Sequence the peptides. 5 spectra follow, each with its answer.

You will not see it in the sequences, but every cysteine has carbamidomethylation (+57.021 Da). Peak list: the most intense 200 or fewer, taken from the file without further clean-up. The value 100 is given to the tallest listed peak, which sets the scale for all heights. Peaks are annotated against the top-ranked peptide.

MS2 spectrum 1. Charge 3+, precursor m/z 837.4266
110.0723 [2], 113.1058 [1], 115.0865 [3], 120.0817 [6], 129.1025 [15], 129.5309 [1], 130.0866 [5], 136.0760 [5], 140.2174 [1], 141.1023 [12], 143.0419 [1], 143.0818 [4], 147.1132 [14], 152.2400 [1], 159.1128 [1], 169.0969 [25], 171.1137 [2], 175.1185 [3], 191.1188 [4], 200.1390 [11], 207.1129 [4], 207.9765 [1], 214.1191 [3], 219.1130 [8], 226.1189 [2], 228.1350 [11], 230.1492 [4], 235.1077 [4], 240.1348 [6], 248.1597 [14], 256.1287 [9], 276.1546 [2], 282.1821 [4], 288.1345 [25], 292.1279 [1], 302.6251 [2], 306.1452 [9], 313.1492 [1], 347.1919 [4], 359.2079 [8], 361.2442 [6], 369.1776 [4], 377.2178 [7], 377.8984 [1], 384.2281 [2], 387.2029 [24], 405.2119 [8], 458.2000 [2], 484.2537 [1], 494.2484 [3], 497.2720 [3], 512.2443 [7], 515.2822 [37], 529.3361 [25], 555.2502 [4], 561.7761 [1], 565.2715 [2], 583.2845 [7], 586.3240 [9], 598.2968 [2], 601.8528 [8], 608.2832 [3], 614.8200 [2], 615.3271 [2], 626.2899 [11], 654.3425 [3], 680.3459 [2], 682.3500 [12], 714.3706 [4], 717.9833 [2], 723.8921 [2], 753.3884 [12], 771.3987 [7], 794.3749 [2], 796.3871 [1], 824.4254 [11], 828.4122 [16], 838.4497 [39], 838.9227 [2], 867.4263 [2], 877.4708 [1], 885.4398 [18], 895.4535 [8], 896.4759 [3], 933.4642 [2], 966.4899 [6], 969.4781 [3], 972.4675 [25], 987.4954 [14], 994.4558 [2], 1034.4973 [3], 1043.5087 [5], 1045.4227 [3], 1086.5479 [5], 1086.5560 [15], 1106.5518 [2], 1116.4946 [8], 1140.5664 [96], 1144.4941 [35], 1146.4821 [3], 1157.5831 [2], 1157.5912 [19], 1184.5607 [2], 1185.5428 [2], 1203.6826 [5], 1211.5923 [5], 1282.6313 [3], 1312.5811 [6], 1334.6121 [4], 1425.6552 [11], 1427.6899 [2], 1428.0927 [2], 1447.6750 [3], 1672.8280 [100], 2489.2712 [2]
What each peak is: [(147.1132, "y1"), (276.1546, "y2"), (347.1919, "y3"), (515.2822, "y5"), (586.3240, "y6"), (714.3706, "y8"), (771.3987, "y9"), (828.4122, "y10"), (885.4398, "y11"), (972.4675, "y12"), (1043.5087, "y13"), (1140.5664, "y14"), (1211.5923, "y15"), (1282.6313, "y16"), (219.1130, "b2"), (306.1452, "b3"), (405.2119, "b4"), (987.4954, "b12"), (1086.5560, "b13"), (1157.5912, "b14"), (129.1025, "y1-H2O"), (130.0866, "y1-NH3"), (497.2720, "y5-H2O"), (753.3884, "y9-H2O"), (867.4263, "y11-H2O"), (561.7761, "y14-H2O^2"), (895.4535, "y23-H2O^2"), (288.1345, "b3-H2O"), (387.2029, "b4-H2O"), (484.2537, "b5-H2O"), (969.4781, "b12-H2O"), (191.1188, "a2"), (377.2178, "a4"), (115.0865, "internal AA-CO"), (141.1023, "internal AP-CO"), (143.0818, "internal AA"), (169.0969, "internal AP"), (171.1137, "internal VA"), (214.1191, "internal GGV"), (228.1350, "internal GVA"), (240.1348, "internal AAP"), (256.1287, "internal PAS"), (313.1492, "internal PASG"), (369.1776, "internal PAAE"), (120.0817, "Imm-F")]
Best match: FASVPSGGGGVAVAAAAPASGGGGAAPAAEK
Probability: 0.99
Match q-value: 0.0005

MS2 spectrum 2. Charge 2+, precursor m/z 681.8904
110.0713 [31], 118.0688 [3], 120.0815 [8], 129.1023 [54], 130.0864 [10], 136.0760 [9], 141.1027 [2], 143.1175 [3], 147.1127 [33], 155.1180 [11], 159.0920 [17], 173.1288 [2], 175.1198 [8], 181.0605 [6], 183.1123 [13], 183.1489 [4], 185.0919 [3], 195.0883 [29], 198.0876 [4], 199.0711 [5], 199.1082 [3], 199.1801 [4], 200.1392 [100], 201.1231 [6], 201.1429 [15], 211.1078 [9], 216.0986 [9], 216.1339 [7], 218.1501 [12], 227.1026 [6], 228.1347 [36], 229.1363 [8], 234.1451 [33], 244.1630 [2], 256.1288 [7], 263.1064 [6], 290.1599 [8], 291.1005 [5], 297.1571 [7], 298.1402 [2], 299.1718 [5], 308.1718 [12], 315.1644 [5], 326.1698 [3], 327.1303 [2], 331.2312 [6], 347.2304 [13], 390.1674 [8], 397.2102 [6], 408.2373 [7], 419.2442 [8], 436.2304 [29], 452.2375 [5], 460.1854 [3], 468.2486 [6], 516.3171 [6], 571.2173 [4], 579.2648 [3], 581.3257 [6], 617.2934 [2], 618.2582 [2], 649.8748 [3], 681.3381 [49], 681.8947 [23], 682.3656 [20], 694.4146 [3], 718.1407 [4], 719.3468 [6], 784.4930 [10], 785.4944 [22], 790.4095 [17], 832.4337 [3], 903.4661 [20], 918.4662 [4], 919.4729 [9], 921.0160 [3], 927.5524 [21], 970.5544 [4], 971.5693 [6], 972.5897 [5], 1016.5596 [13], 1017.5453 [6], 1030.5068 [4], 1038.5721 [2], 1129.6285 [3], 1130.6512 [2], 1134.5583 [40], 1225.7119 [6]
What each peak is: [(147.1127, "y1"), (234.1451, "y2"), (347.2304, "y3"), (927.5524, "y9"), (1225.7119, "y12"), (195.0883, "b2"), (308.1718, "b3"), (436.2304, "b4"), (719.3468, "b7"), (832.4337, "b8"), (903.4661, "b9"), (452.2375, "b9^2"), (1016.5596, "b10"), (1129.6285, "b11"), (129.1023, "y1-H2O"), (130.0864, "y1-NH3"), (216.1339, "y2-H2O"), (1038.5721, "y10-NH3"), (290.1599, "b3-H2O"), (408.2373, "a4"), (681.8947, "p^2"), (299.1718, "internal GLQ"), (397.2102, "internal PGEL"), (468.2486, "internal PGELA"), (581.3257, "internal PGELAI"), (110.0713, "Imm-H")]
Best match: HGLQPGELAIISK
Probability: 0.99
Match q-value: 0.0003

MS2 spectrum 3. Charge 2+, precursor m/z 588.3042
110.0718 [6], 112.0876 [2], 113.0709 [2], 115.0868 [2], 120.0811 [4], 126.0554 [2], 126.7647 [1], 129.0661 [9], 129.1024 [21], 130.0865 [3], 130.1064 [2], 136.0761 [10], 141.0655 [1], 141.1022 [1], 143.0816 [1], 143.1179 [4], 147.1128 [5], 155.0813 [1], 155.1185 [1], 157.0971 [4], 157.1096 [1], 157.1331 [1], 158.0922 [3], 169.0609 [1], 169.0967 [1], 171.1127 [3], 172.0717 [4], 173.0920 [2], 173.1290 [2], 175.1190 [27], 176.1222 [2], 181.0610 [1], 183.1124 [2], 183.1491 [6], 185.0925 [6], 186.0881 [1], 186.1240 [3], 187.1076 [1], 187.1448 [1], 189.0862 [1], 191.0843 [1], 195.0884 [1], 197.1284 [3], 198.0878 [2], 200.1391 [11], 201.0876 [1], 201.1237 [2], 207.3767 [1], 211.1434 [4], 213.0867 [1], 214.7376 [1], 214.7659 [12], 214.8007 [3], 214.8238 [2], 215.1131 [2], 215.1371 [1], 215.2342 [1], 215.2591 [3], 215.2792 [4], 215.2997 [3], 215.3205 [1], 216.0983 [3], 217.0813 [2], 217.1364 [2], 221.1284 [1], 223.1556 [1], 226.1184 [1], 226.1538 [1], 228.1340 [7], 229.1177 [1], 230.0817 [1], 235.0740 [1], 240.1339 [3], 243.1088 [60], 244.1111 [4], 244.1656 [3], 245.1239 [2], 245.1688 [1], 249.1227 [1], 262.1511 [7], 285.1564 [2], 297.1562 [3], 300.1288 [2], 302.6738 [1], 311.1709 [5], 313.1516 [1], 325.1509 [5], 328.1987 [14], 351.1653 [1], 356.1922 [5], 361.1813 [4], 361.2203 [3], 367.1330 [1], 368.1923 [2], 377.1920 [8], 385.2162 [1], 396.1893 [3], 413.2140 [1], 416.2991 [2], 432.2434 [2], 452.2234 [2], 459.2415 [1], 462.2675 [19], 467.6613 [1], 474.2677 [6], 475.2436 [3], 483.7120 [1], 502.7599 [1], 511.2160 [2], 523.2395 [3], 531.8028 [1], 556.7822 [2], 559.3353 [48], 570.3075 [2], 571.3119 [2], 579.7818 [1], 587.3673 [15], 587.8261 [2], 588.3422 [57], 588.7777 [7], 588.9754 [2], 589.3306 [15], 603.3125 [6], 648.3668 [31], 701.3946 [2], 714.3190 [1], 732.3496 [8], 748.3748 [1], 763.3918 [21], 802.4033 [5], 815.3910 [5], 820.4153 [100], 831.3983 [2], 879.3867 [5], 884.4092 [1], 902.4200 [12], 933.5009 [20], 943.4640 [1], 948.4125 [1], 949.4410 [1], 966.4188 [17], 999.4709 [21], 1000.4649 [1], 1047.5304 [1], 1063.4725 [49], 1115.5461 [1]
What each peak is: [(175.1190, "y1"), (262.1511, "y2"), (361.2203, "y3"), (462.2675, "y4"), (648.3668, "y6"), (763.3918, "y7"), (820.4153, "y8"), (933.5009, "y9"), (129.0661, "b2"), (243.1088, "b3"), (356.1922, "b4"), (413.2140, "b5"), (815.3910, "b9"), (157.1096, "y1-H2O"), (158.0922, "y1-NH3"), (245.1239, "y2-NH3"), (802.4033, "y8-H2O"), (396.1893, "b5-NH3"), (511.2160, "b6-NH3"), (215.1131, "a3"), (328.1987, "a4"), (385.2162, "a5"), (143.1179, "internal LG-CO"), (169.0967, "internal SV-H2O"), (171.1127, "internal LG"), (172.0717, "internal GN"), (173.1290, "internal VT-CO"), (183.1124, "internal VT-H2O"), (187.1076, "internal SV"), (200.1391, "internal NL-CO"), (201.1237, "internal VT"), (228.1340, "internal NL"), (285.1564, "internal GNL"), (112.0876, "Imm-R-NH3"), (176.1222, "y1 iso1"), (244.1111, "b3 iso1")]
Best match: AGNLGDSVTVSR
Probability: 0.99
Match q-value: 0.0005

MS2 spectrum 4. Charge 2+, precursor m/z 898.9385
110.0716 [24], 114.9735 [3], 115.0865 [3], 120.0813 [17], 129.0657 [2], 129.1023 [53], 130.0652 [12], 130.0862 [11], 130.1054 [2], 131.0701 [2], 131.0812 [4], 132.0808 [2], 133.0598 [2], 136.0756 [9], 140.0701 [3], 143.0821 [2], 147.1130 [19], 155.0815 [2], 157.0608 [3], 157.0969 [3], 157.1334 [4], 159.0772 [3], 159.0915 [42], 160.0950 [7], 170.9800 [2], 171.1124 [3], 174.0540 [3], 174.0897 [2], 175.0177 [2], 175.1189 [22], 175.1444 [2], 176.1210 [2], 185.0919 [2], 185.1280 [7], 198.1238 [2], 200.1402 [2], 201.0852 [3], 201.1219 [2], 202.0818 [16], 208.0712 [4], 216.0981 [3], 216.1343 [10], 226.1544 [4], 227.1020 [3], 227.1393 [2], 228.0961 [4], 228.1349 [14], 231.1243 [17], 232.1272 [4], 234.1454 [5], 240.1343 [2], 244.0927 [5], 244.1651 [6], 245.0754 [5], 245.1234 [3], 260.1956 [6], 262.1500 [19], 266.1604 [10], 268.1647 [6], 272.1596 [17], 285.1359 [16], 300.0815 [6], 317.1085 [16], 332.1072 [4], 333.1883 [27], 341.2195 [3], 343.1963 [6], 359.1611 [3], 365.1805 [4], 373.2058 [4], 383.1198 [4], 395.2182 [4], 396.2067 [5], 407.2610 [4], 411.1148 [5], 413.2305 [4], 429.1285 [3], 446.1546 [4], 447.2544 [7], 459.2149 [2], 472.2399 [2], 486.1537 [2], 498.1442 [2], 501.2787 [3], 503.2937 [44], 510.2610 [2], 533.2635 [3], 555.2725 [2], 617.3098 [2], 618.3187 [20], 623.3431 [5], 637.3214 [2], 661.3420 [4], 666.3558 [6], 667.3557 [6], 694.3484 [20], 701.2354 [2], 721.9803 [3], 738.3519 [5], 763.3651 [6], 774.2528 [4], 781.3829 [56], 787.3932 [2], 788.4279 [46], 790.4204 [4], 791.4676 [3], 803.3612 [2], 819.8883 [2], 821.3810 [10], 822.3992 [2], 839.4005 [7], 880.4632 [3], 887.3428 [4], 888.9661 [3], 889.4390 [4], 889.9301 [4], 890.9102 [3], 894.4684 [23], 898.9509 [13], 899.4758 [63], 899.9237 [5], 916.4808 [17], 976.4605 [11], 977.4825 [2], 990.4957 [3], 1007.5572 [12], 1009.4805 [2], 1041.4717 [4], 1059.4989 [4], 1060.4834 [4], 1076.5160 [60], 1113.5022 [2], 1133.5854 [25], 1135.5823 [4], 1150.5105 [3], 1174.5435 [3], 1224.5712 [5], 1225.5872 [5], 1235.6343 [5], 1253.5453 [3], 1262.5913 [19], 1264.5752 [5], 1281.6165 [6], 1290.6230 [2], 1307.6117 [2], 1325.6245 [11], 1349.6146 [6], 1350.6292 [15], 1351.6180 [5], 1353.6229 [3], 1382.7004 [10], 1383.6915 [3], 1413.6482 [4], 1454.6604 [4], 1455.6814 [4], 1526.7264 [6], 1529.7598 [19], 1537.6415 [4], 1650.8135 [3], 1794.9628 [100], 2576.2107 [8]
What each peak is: [(147.1130, "y1"), (260.1956, "y2"), (407.2610, "y3"), (623.3431, "y5"), (738.3519, "y6"), (839.4005, "y7"), (976.4605, "y8"), (1224.5712, "y10"), (1325.6245, "y11"), (1454.6604, "y12"), (763.3651, "y13^2"), (819.8883, "y14^2"), (159.0772, "b2"), (272.1596, "b3"), (343.1963, "b4"), (472.2399, "b5"), (1059.4989, "b10"), (1174.5435, "b11"), (1537.6415, "b14"), (129.1023, "y1-H2O"), (130.0862, "y1-NH3"), (1060.4834, "y9-NH3"), (1307.6117, "y11-H2O"), (555.2725, "b6-H2O"), (1041.4717, "b10-H2O"), (131.0812, "a2"), (244.1651, "a3"), (110.0716, "Imm-H"), (120.0813, "Imm-F"), (130.1054, "y1-H2O iso1")]
Best match: SAIAETFTHTDSEFLK
Probability: 0.90
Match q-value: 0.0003

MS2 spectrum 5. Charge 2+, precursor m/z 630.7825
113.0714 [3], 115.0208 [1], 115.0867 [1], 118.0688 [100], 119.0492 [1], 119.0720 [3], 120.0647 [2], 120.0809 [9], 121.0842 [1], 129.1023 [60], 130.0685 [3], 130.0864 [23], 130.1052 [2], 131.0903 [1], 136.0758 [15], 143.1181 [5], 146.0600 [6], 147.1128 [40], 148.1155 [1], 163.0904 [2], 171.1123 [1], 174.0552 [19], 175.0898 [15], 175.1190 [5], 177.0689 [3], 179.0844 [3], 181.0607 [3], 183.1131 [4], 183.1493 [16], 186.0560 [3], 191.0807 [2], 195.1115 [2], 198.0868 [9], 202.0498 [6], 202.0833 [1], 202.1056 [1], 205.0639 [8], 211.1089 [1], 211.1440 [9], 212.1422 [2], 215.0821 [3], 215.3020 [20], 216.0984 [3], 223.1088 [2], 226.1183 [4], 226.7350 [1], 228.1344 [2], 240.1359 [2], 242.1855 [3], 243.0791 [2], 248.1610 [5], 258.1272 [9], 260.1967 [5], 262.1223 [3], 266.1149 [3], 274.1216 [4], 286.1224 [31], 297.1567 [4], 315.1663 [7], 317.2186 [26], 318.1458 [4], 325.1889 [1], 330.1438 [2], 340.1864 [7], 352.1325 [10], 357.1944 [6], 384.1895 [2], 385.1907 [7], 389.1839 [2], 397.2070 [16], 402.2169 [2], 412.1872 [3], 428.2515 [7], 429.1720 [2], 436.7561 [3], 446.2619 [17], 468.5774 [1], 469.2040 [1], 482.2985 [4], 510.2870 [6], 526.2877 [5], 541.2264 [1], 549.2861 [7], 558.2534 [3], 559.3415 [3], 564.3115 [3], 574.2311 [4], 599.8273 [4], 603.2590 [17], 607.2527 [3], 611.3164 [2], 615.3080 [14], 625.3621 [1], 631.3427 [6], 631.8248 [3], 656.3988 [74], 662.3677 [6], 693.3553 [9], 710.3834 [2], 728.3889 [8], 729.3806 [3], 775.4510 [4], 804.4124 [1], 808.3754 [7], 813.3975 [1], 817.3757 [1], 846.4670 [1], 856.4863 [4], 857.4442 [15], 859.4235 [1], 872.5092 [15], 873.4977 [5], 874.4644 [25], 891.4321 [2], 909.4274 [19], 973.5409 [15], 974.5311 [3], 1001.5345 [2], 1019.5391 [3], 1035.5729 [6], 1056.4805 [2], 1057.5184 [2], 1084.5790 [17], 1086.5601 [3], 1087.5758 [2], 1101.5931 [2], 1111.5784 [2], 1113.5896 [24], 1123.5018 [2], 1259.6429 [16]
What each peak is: [(175.1190, "y1"), (564.3115, "y4"), (693.3553, "y5"), (808.3754, "y6"), (909.4274, "y7"), (1056.4805, "y8"), (205.0639, "b2"), (352.1325, "b3"), (891.4321, "y7-H2O"), (389.1839, "b4-CH4SO"), (177.0689, "a2"), (120.0809, "Imm-F"), (121.0842, "Imm-F iso1")]
Best match: M(+15.99)GFTDEFLER
Probability: 0.90
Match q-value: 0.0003

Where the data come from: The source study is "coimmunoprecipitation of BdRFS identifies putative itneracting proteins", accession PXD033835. The sample was sourced from Brachypodium distachyon. Enzyme: trypsin. Instrument = Q Exactive HF. Charge deconvolution was applied to those fragments whose charge was readable.